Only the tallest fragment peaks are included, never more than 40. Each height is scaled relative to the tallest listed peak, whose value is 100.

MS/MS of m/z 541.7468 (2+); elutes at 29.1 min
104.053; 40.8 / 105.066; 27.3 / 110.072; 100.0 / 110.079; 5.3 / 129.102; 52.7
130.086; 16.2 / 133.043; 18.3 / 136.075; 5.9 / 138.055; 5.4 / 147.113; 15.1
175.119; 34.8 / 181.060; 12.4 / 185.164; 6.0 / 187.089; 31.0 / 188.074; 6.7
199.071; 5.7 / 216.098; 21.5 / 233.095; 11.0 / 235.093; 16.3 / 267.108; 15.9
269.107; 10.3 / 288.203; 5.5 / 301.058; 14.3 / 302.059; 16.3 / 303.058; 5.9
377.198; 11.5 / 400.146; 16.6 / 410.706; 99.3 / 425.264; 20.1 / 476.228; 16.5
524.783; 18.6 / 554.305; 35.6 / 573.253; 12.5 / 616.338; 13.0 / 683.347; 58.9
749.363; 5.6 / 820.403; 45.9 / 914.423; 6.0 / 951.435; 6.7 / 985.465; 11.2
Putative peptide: MMHEEHLR, near certain
Modifications: none; Theoretical neutral mass: 1081.4797 Da; Mass error: -0.6 ppm; Bonds covered: 7 of 7; Protein match: Dynein regulatory complex subunit 7 (DRC7, Q8IY82); Species: Homo sapiens; Observed mass: 1081.479 Da; Order taken from the database: none
Identified fragments: Imm-M (104.053), Imm-H (110.072), y1+ (175.119), a2+ (235.093), internal-HE (267.108), internal-MH (269.107), y2+ (288.203), b3+ (400.146), y6++ (410.706), y3+ (425.264), y7++ (476.228), y4+ (554.305), y5+ (683.347), y6+ (820.403)

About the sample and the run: The material is from Homo sapiens. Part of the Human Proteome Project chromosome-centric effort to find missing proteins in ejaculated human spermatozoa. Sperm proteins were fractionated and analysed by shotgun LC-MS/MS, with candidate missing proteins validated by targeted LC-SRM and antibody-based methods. Recorded for this sample: material: ejaculated spermatozoa. The proteins were cleaved with trypsin. Dissociation method: HCD.